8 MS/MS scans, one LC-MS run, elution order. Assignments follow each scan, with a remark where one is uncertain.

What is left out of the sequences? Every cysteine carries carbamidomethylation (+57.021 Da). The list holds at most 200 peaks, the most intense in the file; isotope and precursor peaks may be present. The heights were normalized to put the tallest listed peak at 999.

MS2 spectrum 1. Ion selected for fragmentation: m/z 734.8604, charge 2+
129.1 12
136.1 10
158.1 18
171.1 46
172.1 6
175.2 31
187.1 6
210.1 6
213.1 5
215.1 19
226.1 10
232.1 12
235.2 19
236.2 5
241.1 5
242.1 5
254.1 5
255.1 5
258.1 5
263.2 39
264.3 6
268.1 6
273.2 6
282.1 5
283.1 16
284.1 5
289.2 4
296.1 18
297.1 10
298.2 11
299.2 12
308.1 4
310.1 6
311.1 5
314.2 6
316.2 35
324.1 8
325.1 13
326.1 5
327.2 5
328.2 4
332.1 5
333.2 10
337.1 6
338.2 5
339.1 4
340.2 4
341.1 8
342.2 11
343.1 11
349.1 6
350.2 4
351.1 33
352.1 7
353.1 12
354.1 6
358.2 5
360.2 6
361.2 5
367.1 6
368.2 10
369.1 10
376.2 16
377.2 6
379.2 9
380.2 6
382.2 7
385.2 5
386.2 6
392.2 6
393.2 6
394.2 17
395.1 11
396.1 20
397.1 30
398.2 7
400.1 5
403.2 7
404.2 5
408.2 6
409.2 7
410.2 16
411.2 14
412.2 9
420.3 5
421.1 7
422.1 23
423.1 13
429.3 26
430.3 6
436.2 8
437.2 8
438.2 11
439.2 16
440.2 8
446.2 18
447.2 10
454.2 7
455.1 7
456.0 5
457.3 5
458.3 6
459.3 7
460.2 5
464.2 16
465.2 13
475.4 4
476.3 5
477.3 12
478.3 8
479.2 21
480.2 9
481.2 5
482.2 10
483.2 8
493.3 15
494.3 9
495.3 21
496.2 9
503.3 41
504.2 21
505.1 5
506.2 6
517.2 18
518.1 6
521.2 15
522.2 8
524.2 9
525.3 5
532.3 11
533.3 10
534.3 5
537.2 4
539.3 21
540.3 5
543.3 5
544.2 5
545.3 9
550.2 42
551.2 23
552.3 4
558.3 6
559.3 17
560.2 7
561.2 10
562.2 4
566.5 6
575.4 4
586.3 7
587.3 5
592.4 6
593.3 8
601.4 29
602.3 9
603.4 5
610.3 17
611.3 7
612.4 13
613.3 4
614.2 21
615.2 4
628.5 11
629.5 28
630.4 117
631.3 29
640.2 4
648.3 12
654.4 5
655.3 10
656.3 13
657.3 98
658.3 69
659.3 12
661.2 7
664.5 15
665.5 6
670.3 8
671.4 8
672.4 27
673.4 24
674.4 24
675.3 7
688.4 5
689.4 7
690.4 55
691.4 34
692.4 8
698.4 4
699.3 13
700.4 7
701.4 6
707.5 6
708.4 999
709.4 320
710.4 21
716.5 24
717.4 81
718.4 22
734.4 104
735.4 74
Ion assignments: none
Likeliest peptide: no reliable match
Precursor neutral mass: 1467.706 Da

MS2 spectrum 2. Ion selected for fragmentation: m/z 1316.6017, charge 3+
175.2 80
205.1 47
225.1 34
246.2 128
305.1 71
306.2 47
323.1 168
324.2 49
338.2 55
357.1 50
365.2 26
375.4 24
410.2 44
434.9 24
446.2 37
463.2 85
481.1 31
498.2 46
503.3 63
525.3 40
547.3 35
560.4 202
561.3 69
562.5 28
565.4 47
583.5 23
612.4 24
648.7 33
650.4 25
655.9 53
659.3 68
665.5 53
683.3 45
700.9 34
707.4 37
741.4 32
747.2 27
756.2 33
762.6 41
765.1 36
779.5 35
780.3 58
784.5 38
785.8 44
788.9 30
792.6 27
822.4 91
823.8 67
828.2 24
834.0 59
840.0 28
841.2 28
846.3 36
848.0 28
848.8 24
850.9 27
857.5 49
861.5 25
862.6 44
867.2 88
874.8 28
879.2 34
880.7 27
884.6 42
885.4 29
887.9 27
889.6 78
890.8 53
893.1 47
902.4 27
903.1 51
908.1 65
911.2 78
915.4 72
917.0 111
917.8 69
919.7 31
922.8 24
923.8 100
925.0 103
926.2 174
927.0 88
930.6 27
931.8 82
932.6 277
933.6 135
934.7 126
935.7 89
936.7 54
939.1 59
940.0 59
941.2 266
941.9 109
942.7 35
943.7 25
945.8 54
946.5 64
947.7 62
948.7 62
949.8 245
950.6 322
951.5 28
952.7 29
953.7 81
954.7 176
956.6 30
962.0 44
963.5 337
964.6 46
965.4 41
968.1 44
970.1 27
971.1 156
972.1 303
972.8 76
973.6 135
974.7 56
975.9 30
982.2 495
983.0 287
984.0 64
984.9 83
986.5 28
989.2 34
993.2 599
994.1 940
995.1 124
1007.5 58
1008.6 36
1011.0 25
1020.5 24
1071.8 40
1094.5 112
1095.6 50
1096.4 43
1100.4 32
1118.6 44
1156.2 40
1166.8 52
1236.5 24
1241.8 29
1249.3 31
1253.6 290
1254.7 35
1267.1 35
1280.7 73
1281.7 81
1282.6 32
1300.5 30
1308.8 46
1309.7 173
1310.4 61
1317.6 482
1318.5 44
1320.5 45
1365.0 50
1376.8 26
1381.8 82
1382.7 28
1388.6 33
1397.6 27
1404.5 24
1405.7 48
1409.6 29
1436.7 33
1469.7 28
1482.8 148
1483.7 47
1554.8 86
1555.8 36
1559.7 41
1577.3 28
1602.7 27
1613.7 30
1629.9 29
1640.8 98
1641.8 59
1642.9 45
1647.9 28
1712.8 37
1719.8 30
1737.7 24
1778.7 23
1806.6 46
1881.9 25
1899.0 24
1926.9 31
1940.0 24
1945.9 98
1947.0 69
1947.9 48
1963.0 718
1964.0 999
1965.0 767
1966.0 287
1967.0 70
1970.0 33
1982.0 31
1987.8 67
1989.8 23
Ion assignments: none
Likeliest peptide: unassigned
Precursor neutral mass: 3946.783 Da

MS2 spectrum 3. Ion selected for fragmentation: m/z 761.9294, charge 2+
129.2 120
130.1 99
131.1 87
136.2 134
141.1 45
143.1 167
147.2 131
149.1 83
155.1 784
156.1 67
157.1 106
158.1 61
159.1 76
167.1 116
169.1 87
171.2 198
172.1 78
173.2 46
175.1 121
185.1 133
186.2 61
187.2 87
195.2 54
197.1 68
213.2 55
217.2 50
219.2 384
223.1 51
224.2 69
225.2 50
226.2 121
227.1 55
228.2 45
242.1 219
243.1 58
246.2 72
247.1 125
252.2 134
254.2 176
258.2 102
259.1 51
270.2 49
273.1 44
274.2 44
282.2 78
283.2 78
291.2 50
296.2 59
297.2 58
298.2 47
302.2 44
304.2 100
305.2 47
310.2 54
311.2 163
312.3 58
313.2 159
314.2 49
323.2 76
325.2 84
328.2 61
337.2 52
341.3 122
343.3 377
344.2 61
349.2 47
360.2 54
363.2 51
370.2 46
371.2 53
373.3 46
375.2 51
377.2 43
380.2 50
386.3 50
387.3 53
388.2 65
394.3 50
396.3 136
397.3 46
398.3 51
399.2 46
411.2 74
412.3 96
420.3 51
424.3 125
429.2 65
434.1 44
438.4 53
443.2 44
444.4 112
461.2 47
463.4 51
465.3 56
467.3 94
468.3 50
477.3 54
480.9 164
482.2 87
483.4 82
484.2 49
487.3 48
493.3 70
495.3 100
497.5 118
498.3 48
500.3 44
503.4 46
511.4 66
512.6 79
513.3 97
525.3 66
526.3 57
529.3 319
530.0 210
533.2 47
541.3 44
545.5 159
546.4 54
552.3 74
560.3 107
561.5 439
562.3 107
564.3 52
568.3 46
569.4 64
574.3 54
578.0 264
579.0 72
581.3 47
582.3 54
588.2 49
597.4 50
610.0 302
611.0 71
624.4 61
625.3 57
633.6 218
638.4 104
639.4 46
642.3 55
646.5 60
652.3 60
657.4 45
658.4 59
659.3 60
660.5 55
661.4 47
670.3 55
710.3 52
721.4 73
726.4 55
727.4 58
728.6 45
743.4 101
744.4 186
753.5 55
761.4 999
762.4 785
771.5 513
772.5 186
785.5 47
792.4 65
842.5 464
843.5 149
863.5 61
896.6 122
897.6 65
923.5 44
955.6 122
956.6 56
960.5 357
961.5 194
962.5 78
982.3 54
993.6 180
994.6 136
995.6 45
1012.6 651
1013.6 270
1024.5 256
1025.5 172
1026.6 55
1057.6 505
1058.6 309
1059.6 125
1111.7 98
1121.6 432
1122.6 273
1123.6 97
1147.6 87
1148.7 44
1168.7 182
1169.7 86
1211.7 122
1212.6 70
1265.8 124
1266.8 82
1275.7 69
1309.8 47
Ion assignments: none
Likeliest peptide: no reliable match
Precursor neutral mass: 1521.844 Da

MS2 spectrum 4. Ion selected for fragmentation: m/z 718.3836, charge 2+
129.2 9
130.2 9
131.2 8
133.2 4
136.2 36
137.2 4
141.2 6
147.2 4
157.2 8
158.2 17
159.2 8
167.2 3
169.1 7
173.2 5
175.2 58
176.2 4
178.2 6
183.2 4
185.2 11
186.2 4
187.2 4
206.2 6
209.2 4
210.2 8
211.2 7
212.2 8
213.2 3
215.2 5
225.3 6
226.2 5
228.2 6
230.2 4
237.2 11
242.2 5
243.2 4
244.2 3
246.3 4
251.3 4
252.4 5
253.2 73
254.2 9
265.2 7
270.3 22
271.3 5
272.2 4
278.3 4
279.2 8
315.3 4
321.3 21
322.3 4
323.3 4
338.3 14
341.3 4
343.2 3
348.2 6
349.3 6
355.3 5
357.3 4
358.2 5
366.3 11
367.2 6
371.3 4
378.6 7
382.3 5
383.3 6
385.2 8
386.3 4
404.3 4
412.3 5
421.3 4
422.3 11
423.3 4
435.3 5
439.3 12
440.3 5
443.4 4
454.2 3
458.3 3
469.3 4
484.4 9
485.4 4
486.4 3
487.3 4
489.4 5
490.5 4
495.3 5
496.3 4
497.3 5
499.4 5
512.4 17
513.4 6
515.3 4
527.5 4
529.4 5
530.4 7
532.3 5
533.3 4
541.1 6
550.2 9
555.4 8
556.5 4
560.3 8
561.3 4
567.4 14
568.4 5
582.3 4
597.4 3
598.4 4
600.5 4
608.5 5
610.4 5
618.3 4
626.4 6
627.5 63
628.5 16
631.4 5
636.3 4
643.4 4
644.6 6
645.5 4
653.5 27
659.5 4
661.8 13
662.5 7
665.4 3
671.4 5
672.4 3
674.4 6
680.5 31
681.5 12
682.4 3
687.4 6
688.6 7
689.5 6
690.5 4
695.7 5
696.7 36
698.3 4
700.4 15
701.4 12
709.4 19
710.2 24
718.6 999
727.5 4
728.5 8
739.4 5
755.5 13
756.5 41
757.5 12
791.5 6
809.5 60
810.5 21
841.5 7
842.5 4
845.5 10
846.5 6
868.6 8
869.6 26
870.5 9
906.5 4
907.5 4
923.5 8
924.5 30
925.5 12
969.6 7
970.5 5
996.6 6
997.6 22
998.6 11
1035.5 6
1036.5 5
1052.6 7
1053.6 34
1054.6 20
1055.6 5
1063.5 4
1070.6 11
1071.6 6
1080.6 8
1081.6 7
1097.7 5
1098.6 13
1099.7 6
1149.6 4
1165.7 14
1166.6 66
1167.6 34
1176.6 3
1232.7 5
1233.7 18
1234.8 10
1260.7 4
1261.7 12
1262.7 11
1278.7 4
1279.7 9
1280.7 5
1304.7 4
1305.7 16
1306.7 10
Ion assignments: 175.2: y1, 435.3: y3, 662.5: y5, 809.5: y6, 924.5: y7, 1053.6: y8, 1166.6: y9, 1279.7: y10, 270.3: b2, 383.3: b3, 512.4: b4, 627.5: b5, 1261.7: b10, 157.2: y1-H2O, 158.2: y1-NH3, 791.5: y6-H2O, 906.5: y7-H2O, 1035.5: y8-H2O, 253.2: b2-NH3, 366.3: b3-NH3, 495.3: b4-NH3, 610.4: b5-NH3, 756.5: b6-H2O, 129.2: a1, 242.2: a2, 355.3: a3, 484.4: a4, 1233.7: a10, 709.4: prec-H2O^2, 513.4: b4 13C, 628.5: b5 13C, 757.5: b6-H2O 13C, 810.5: y6 13C, 925.5: y7 13C, 1036.5: y8-H2O 13C, 1054.6: y8 13C, 1167.6: y9 13C, 1262.7: b10 13C, 1280.7: y10 13C
Likeliest peptide: RLLEDFKVMER (confidence 85%)
Precursor mass error: -8.8 ppm; Protein's organism: Trypanosoma brucei; Precursor neutral mass: 1434.753 Da

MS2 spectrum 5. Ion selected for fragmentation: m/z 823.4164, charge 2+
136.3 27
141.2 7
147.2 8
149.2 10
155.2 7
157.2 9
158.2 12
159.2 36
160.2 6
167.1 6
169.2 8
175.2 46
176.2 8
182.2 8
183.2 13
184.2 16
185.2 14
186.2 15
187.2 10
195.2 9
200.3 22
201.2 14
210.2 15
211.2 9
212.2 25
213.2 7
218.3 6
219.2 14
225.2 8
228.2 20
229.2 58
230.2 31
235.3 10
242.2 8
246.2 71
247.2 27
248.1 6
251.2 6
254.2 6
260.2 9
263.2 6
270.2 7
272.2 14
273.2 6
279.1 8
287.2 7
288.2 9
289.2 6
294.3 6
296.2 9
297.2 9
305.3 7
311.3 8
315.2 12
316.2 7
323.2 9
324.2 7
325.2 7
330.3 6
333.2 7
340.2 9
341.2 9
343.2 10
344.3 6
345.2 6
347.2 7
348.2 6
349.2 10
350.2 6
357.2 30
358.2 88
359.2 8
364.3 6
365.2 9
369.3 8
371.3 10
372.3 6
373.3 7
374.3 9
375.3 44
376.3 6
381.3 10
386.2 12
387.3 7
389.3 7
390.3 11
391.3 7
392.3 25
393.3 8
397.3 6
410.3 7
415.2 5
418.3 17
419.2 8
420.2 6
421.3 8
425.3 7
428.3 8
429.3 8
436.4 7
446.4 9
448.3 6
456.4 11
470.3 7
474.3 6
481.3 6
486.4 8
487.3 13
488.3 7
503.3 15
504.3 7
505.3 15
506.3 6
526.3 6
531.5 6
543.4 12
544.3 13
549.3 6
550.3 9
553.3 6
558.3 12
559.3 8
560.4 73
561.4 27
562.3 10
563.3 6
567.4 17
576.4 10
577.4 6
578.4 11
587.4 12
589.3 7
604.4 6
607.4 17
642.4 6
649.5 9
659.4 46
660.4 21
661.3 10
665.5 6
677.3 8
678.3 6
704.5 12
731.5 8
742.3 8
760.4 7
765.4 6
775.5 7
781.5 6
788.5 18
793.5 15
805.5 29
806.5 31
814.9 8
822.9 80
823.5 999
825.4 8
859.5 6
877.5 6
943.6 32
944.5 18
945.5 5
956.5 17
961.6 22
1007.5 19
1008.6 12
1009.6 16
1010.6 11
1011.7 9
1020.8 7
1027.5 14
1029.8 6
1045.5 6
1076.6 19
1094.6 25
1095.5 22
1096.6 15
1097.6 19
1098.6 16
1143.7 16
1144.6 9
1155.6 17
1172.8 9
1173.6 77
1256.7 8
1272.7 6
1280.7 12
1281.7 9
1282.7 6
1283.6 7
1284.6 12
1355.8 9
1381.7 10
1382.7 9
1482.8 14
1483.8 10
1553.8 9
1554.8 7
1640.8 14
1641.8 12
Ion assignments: none
Likeliest peptide: unassigned
Precursor neutral mass: 1644.818 Da

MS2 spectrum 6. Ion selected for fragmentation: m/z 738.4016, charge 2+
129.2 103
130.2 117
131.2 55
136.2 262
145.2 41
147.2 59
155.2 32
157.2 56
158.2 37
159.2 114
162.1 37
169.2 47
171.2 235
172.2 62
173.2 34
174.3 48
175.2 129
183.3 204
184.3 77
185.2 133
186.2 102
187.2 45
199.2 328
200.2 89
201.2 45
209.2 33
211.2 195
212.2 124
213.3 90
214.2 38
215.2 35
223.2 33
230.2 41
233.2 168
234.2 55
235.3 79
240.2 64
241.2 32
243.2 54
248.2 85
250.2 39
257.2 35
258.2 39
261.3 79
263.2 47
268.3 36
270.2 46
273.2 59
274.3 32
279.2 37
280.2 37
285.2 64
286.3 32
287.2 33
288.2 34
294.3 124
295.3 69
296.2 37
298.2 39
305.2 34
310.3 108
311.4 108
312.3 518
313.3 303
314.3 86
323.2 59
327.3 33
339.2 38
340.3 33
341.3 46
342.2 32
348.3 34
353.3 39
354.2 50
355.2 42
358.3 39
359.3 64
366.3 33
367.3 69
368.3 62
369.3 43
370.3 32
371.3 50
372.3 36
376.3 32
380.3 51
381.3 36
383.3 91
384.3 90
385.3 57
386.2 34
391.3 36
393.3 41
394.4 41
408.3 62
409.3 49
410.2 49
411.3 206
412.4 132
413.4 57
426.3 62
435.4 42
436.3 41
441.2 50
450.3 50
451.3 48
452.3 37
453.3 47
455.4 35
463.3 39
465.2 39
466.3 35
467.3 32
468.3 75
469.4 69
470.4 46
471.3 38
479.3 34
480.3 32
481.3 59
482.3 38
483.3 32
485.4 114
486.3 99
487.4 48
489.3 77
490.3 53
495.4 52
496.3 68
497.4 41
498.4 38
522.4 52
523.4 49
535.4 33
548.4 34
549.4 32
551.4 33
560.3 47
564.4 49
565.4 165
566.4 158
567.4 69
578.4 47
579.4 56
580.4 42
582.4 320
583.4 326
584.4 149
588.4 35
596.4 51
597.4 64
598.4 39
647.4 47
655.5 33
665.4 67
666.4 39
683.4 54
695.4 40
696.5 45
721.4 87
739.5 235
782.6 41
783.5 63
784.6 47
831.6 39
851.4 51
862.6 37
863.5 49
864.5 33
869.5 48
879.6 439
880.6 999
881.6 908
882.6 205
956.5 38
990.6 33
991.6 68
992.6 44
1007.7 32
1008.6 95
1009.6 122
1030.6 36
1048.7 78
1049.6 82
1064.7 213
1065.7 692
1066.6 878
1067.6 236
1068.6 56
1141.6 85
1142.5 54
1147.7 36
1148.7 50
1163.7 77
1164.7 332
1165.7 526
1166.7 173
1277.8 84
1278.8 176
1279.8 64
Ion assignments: 147.2: y1, 310.3: y2, 696.5: y6, 1064.7: y10, 683.4: b7, 879.6: b9, 129.2: y1-H2O, 130.2: y1-NH3, 665.4: b7-H2O, 1049.6: b11-H2O, 1148.7: b12-H2O, 485.4: a5, 136.2: imm. Y
Likeliest peptide: NPAETAVPVTSVYK (confidence 40%)
Precursor neutral mass: 1474.789 Da

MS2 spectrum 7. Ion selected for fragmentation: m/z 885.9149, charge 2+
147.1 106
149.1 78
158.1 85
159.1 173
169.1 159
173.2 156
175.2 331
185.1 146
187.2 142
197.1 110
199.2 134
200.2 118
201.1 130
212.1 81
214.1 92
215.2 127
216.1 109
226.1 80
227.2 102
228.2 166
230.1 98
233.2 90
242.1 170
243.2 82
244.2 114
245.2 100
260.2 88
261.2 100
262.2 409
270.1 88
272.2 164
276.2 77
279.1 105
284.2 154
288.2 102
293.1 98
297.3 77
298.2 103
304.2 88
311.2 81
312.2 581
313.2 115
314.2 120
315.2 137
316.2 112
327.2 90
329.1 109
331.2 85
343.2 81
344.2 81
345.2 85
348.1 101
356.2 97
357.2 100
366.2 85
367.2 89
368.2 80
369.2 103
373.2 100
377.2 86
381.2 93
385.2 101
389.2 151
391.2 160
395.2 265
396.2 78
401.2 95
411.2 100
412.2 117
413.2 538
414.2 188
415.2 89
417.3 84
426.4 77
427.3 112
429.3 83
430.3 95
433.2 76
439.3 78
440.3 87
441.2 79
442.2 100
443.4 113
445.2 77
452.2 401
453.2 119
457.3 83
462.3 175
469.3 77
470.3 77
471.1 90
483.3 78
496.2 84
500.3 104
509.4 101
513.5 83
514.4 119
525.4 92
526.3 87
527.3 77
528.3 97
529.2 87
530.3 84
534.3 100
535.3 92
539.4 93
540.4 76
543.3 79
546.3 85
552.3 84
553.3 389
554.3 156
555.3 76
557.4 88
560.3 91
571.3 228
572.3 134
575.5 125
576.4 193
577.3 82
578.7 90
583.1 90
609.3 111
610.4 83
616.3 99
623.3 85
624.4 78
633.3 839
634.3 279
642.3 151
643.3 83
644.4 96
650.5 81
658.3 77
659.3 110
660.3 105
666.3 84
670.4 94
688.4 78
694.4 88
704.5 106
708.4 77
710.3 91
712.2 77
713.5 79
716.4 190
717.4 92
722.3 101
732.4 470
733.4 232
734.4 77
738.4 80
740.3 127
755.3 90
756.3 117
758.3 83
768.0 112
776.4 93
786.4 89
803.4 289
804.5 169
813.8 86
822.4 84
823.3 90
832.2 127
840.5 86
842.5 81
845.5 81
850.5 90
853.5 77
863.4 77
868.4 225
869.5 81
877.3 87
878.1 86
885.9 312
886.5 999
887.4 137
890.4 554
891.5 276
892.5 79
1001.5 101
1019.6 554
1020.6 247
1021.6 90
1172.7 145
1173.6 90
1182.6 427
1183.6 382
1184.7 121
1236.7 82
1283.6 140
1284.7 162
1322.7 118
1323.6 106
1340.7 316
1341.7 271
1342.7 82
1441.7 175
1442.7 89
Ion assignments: none
Likeliest peptide: no reliable match
Precursor neutral mass: 1769.815 Da

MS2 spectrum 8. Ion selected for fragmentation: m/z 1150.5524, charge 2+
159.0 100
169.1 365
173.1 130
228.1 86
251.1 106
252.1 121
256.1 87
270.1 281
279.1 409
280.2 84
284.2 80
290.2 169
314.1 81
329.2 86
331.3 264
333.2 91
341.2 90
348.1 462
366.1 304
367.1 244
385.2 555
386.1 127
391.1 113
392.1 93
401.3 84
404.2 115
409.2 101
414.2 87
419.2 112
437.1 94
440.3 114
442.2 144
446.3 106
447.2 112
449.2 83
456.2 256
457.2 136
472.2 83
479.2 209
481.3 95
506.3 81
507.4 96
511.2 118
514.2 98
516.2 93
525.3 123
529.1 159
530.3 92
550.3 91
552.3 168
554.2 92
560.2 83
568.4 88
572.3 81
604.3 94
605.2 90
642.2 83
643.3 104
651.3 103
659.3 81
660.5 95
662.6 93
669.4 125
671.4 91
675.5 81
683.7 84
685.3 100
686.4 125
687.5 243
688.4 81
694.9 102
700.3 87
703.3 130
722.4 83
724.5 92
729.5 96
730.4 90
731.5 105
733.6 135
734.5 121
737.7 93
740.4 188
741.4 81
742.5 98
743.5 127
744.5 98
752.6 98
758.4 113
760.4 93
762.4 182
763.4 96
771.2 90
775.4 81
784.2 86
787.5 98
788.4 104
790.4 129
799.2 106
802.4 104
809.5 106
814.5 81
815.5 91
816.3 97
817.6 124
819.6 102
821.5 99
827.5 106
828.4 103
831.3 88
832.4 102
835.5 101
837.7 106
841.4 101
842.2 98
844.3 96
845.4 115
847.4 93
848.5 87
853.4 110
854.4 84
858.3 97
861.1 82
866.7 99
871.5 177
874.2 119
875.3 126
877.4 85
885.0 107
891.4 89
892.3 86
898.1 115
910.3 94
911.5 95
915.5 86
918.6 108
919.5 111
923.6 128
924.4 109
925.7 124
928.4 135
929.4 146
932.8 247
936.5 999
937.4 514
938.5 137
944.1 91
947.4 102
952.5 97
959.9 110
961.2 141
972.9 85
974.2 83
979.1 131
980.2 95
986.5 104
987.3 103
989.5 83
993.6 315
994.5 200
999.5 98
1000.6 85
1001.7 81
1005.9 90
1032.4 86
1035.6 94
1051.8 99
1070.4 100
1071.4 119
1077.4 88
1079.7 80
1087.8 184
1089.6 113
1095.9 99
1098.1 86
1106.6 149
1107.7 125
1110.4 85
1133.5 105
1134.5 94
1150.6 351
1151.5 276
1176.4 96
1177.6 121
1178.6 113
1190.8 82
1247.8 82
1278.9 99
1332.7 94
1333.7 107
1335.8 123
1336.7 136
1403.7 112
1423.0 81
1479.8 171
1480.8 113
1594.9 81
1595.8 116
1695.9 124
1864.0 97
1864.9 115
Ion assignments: none
Likeliest peptide: no peptide assigned
Precursor neutral mass: 2299.090 Da

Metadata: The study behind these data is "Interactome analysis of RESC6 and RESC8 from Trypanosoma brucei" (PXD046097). Taxon: Trypanosoma brucei. Biotin labelling (100 µM, 20 min), mitochondrial isolation, streptavidin bead pulldown, SDS-aided on-bead precipitation and trypsin digestion; nano-LC on a 65 cm CSH C18 column, Orbitrap Fusion Lumos, DDA with HCD and ion trap MS2. Experimental condition: strain: procyclic form 29-13; material: mitochondrial extract; extract: streptavidin pulldown of biotinylated proteins; genotype: RESC8-TurboID, RESC14 RNAi. Cleaved with trypsin. Acquired on Orbitrap Fusion Lumos with HCD. Fragment masses are of low resolution, good to about 0.5 m/z.